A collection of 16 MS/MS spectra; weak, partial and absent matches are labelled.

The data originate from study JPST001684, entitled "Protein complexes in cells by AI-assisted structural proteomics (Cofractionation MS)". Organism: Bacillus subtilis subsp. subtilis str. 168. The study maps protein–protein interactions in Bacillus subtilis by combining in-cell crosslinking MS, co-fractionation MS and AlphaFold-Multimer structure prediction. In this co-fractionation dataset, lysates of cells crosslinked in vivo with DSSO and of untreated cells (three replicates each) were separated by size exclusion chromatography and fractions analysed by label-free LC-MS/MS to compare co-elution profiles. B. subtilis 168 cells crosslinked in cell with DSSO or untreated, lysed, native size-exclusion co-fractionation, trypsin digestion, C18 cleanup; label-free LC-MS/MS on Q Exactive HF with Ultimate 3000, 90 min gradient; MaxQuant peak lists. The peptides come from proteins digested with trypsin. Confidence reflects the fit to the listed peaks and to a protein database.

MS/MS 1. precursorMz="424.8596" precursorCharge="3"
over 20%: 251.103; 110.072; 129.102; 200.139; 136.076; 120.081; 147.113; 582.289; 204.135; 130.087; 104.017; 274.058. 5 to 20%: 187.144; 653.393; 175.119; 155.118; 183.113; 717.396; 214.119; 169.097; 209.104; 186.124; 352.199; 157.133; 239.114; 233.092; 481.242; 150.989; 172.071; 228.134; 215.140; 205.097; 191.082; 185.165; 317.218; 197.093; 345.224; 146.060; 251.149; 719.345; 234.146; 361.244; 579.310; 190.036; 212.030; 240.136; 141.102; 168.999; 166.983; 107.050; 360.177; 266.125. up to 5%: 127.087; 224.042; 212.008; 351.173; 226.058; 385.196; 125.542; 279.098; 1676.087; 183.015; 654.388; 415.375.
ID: DYFGAHTYE(+14.02)R (likely)
Assignments:
m/z 110.072: H immonium
m/z 120.081: F immonium
m/z 136.076: Y immonium
m/z 175.119: y1
m/z 251.103: a2
m/z 266.125: internal-GAH
m/z 279.098: b2
m/z 351.173: y5-H2O^2
m/z 360.177: y5^2
m/z 481.242: y3
m/z 582.289: y4
m/z 719.345: y5

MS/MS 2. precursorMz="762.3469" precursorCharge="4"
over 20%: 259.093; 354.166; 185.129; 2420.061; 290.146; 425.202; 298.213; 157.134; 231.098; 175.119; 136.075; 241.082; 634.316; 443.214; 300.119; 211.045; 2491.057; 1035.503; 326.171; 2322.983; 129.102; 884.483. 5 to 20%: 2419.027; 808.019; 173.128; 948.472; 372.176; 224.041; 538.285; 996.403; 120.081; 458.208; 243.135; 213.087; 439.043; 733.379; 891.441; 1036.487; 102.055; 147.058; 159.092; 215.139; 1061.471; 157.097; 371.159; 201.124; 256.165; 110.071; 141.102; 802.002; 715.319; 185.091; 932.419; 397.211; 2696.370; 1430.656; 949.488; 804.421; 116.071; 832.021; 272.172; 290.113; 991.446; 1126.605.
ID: EEIALAPSDWFDKN[+0.9840]GC[+71.0371]YSGSAVTKDDR (likely)
Assignments:
m/z 102.055: a1
m/z 120.081: F immonium
m/z 136.075: Y immonium
m/z 157.097: internal-PS-CO
m/z 157.134: internal-IA-CO
m/z 159.092: W immonium
m/z 173.128: internal-VT-CO
m/z 175.119: y1
m/z 185.091: internal-PS
m/z 185.129: internal-IA
m/z 201.124: internal-VT
m/z 215.139: internal-EI-CO
m/z 231.098: a2
m/z 241.082: b2-H2O
m/z 243.135: internal-EI
m/z 256.165: internal-ALA
m/z 259.093: b2
m/z 290.146: y2
m/z 298.213: internal-IAL
m/z 300.119: internal-PSD
m/z 354.166: b3-H2O
m/z 371.159: internal-APSD
m/z 372.176: b3
m/z 425.202: b4-H2O
m/z 443.214: b4
m/z 458.208: y12^3
m/z 538.285: b5-H2O
m/z 634.316: y5
m/z 715.319: y13^2
m/z 733.379: y6
m/z 804.421: y7
m/z 891.441: y8
m/z 948.472: y9
m/z 1035.503: y10
m/z 2322.983: y20
m/z 2420.061: y21
m/z 2491.057: y22

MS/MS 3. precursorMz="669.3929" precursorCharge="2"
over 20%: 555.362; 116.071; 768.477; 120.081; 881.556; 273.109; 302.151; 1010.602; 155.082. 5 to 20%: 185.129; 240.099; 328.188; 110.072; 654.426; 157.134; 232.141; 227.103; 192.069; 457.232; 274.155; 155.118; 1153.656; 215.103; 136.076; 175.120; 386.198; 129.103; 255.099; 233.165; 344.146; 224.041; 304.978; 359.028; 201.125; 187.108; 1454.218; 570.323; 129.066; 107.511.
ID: LAE(+14.02)ELNVPLLGR (probable)
Monoisotopic mass: 1336.7715 Da
Explained intensity: 56%
Order not fixed by the main ion series: L1-A2, P8-L10
Assignments:
m/z 157.134: a2
m/z 175.120: y1
m/z 185.129: b2
m/z 187.108: internal-AE(+14.02)-CO
m/z 215.103: internal-AE(+14.02)
m/z 232.141: y2
m/z 255.099: internal-E(+14.02)E-H2O
m/z 273.109: internal-E(+14.02)E
m/z 328.188: b3
m/z 344.146: internal-AE(+14.02)E
m/z 457.232: b4
m/z 555.362: y5
m/z 570.323: b5
m/z 654.426: y6
m/z 768.477: y7
m/z 881.556: y8
m/z 1010.602: y9
m/z 1153.656: y10

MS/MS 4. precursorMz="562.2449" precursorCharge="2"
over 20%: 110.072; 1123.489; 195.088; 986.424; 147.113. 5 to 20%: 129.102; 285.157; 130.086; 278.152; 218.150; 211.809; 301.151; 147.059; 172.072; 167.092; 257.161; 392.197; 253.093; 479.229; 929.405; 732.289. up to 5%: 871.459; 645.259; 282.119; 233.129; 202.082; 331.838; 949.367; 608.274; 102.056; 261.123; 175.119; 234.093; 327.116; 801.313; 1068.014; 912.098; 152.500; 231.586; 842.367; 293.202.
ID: HGSSFESC[+71.0371]AK (probable)
Assignments:
m/z 102.056: E immonium
m/z 110.072: H immonium
m/z 129.102: y1-H2O
m/z 130.086: y1-NH3
m/z 147.113: y1
m/z 167.092: a2
m/z 195.088: b2
m/z 218.150: y2
m/z 282.119: b3
m/z 392.197: y3
m/z 479.229: y4
m/z 608.274: y5
m/z 645.259: b6
m/z 732.289: b7
m/z 842.367: y7
m/z 929.405: y8
m/z 986.424: y9
m/z 1123.489: prec

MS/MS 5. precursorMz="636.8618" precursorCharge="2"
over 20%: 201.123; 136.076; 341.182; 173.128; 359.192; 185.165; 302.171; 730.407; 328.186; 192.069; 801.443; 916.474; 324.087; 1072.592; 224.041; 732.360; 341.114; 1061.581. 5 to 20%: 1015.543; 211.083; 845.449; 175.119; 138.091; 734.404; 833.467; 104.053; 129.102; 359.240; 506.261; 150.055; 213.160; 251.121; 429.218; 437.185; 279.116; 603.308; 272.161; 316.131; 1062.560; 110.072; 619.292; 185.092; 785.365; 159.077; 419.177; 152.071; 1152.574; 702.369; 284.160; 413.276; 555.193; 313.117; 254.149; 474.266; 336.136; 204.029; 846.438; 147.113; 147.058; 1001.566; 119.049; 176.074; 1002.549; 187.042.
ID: TVASLAPE(+14.02)TTIR (probable)
Monoisotopic mass: 1271.7085 Da
Explained intensity: 33%
Order not fixed by the main ion series: T1-V2, P7-I11
Assignments:
m/z 173.128: a2
m/z 175.119: y1
m/z 201.123: b2
m/z 254.149: b3-H2O
m/z 272.161: b3
m/z 341.182: b4-H2O
m/z 359.192: b4
m/z 730.407: y6
m/z 801.443: y7
m/z 1001.566: y9
m/z 1072.592: y10

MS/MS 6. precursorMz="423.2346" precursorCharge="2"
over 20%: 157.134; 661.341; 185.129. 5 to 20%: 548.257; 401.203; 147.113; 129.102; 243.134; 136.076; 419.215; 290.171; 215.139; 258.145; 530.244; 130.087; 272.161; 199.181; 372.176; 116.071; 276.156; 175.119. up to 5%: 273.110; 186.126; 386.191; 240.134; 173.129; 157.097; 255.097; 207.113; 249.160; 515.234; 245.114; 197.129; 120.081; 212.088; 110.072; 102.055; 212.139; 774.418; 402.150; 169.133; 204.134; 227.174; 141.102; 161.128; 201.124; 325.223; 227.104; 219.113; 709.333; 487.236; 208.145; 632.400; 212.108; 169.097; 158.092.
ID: ALLEEE(+14.02)K (possible); or ALLEE(+14.02)EK (possible)
Same sequence; the site is what is uncertain.
Assignments, taking the likeliest candidate:
m/z 102.055: E immonium
m/z 129.102: y1-H2O
m/z 130.087: y1-NH3
m/z 147.113: y1
m/z 157.134: a2
m/z 185.129: b2
m/z 199.181: internal-LL-CO
m/z 215.139: internal-LE-CO
m/z 227.174: internal-LL
m/z 243.134: internal-LE
m/z 245.114: internal-EE(+14.02)-CO
m/z 255.097: internal-EE(+14.02)-H2O
m/z 272.161: y2-H2O
m/z 273.110: internal-EE(+14.02)
m/z 290.171: y2
m/z 372.176: internal-LEE
m/z 401.203: y3-H2O
m/z 402.150: internal-EEE(+14.02)
m/z 419.215: y3
m/z 515.234: internal-LEEE(+14.02)
m/z 530.244: y4-H2O
m/z 548.257: y4
m/z 661.341: y5
m/z 774.418: y6

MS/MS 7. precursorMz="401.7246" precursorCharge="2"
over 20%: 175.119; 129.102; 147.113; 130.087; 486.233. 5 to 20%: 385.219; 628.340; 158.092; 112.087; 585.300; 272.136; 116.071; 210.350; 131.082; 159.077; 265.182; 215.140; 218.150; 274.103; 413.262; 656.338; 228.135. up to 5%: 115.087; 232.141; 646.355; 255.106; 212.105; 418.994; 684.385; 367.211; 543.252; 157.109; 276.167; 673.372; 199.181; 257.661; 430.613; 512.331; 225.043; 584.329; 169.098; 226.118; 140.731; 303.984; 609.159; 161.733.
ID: unassigned

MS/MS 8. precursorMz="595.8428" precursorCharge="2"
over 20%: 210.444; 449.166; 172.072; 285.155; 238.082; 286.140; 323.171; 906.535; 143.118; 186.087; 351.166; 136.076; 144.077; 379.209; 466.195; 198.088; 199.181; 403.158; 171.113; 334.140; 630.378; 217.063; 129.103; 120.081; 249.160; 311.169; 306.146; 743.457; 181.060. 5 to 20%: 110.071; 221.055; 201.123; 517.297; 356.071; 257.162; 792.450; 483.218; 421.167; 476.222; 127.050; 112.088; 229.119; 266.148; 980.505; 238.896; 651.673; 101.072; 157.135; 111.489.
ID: none found

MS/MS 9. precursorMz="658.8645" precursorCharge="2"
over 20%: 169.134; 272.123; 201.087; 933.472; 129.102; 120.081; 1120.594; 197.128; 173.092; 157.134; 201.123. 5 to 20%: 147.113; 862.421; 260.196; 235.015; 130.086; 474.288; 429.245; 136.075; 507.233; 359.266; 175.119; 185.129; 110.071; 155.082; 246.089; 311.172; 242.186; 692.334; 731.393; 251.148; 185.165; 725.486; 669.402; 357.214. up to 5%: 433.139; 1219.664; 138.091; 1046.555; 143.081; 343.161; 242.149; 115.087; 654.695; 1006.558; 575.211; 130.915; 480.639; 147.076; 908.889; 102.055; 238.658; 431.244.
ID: PVNGTNFIDVLK (confident)
Monoisotopic mass: 1315.7136 Da
Explained intensity: 41%
Termini: one end was not made by the enzyme
Order not fixed by the main ion series: G4-I8
Assignments:
m/z 120.081: F immonium
m/z 129.102: y1-H2O
m/z 130.086: y1-NH3
m/z 147.113: y1
m/z 169.134: a2
m/z 197.128: b2
m/z 242.186: y2-H2O
m/z 260.196: y2
m/z 311.172: b3
m/z 359.266: y3
m/z 474.288: y4
m/z 1006.558: y9
m/z 1120.594: y10
m/z 1219.664: y11

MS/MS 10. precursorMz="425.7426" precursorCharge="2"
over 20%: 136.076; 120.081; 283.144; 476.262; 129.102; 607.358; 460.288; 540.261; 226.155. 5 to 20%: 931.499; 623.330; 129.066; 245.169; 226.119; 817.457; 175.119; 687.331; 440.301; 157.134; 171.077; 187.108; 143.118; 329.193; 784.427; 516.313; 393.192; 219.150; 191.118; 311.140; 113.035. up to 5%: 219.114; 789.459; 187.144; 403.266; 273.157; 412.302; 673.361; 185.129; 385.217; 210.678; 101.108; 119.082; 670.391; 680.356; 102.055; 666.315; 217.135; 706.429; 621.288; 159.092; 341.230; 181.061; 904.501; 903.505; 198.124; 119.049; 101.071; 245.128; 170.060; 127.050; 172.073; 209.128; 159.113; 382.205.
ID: GSVFGLTR(+14.02) (possible)
Assignments:
m/z 120.081: F immonium
m/z 127.050: b2-H2O
m/z 226.119: b3-H2O
m/z 273.157: y2-NH3
m/z 403.266: y3
m/z 460.288: y4
m/z 607.358: y5
m/z 706.429: y6

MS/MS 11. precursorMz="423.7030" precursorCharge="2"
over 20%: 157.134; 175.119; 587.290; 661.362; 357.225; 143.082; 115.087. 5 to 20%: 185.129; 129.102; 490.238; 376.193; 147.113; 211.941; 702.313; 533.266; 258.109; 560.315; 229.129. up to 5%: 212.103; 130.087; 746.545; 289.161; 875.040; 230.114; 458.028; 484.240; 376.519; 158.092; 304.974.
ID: AADPNSGGR selected as M+2 (confident)
Monoisotopic mass: 843.3835 Da
Explained intensity: 49%
Order not fixed by the main ion series: none
Assignments:
m/z 115.087: a2
m/z 143.082: b2
m/z 158.092: y1-NH3
m/z 175.119: y1
m/z 212.103: internal-PN
m/z 230.114: a3
m/z 258.109: b3
m/z 289.161: y3
m/z 376.193: y4
m/z 490.238: y5
m/z 587.290: y6
m/z 702.313: y7

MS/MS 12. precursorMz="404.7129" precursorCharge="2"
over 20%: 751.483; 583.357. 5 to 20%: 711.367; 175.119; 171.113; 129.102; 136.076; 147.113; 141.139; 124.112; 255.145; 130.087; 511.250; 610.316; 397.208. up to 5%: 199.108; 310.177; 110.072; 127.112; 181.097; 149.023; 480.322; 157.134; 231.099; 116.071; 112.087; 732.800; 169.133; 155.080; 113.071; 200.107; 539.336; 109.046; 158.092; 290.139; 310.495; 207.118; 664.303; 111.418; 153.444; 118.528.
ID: PTVNSYK (confident)
Monoisotopic mass: 807.4127 Da
Explained intensity: 32%
Termini: one end was not made by the enzyme
Order not fixed by the main ion series: none
Assignments:
m/z 129.102: y1-H2O
m/z 130.087: y1-NH3
m/z 136.076: Y immonium
m/z 147.113: y1
m/z 171.113: a2
m/z 181.097: b2-H2O
m/z 199.108: b2
m/z 310.177: y2
m/z 397.208: y3
m/z 511.250: y4
m/z 610.316: y5
m/z 711.367: y6

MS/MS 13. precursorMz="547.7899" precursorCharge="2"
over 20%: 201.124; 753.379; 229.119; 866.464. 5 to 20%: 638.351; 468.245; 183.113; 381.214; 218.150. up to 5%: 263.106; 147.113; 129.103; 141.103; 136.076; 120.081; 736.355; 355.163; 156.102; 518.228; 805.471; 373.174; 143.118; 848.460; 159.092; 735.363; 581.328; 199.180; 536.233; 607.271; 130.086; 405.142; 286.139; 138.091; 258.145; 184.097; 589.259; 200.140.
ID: EVIDGKE(+14.02)YK (probable); or EVIDGK(+14.02)EYK (unlikely)
Same sequence; the site is what is uncertain.
Monoisotopic mass: 1093.5655 Da
Explained intensity: 79%
Order not fixed by the main ion series: E1-V2, K6-Y8
Assignments, taking the likeliest candidate:
m/z 129.103: y1-H2O
m/z 130.086: y1-NH3
m/z 136.076: Y immonium
m/z 147.113: y1
m/z 201.124: a2
m/z 229.119: b2
m/z 286.139: internal-IDG
m/z 581.328: y4
m/z 638.351: y5
m/z 735.363: y6-H2O
m/z 736.355: y6-NH3
m/z 753.379: y6
m/z 848.460: y7-H2O
m/z 866.464: y7

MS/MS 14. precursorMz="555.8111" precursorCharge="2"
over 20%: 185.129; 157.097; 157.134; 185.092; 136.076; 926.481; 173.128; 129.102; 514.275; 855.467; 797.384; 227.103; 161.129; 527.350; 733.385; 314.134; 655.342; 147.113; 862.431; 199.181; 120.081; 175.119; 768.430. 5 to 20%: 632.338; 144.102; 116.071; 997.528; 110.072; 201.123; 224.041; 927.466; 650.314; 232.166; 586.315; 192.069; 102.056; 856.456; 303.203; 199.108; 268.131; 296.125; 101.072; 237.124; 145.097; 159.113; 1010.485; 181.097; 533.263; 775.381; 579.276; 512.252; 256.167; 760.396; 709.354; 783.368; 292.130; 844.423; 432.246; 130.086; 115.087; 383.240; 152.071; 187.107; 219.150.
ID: LAASLE(+14.02)EHVK (possible); or LAASLEE(+14.02)HVK (possible)
Same sequence; the site is what is uncertain.
Assignments, taking the likeliest candidate:
m/z 102.056: E immonium
m/z 110.072: H immonium
m/z 129.102: y1-H2O
m/z 130.086: y1-NH3
m/z 147.113: y1
m/z 157.134: a2
m/z 185.129: b2
m/z 256.167: b3
m/z 383.240: y3
m/z 655.342: y5
m/z 768.430: y6
m/z 855.467: y7
m/z 926.481: y8
m/z 997.528: y9

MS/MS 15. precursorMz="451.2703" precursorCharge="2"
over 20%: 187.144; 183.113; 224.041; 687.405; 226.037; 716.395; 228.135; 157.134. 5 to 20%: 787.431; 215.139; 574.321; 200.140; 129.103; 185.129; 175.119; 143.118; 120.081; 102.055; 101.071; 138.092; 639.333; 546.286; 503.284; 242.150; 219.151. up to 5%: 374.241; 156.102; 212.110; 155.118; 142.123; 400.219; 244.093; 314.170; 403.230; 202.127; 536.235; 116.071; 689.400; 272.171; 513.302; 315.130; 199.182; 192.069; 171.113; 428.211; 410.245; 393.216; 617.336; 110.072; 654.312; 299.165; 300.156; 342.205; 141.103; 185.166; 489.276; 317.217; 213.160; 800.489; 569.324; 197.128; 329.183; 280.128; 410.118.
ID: no confident match

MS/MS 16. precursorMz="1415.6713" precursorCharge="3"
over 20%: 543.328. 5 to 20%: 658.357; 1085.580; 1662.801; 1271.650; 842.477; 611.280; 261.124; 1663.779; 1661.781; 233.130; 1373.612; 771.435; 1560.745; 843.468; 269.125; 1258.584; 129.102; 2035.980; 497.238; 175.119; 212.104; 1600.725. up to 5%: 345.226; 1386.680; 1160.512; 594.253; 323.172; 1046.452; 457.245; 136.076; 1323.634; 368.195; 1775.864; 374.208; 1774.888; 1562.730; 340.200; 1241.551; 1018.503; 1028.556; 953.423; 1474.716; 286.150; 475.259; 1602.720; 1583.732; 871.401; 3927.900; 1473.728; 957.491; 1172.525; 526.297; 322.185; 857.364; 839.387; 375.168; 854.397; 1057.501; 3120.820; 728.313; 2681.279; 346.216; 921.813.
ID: SDVKNDNTGDIVN(+0.98)GGLPNGVENPYITSSDWGWAIDPTGLR (possible); or SDVKN(+0.98)DNTGDIVNGGLPNGVENPYITSSDWGWAIDPTGLR (unlikely); or SDVKNDN(+0.98)TGDIVNGGLPNGVENPYITSSDWGWAIDPTGLR (unlikely)
Same sequence; the site is what is uncertain.
Assignments, taking the likeliest candidate:
m/z 136.076: Y immonium
m/z 175.119: y1
m/z 212.104: internal-PN
m/z 233.130: internal-PY-CO
m/z 261.124: internal-PY
m/z 269.125: internal-PNG
m/z 345.226: y3
m/z 368.195: internal-PNGV
m/z 374.208: internal-PYI
m/z 375.168: internal-NPY
m/z 457.245: internal-DVKN
m/z 475.259: internal-PYIT
m/z 497.238: internal-PNGVE
m/z 526.297: y5-NH3
m/z 543.328: y5
m/z 611.280: internal-PNGVEN
m/z 658.357: y6
m/z 771.435: y7
m/z 842.477: y8
m/z 857.364: b8-NH3
m/z 1028.556: y9
m/z 1046.452: b10
m/z 1085.580: y10
m/z 1241.551: b12-NH3
m/z 1258.584: b12
m/z 1271.650: y11
m/z 1373.612: b13
m/z 1386.680: y12
m/z 1473.728: y13
m/z 1560.745: y14
m/z 1583.732: b16-NH3
m/z 1600.725: b16
m/z 1661.781: y15
m/z 1774.888: y16
m/z 2035.980: b39^2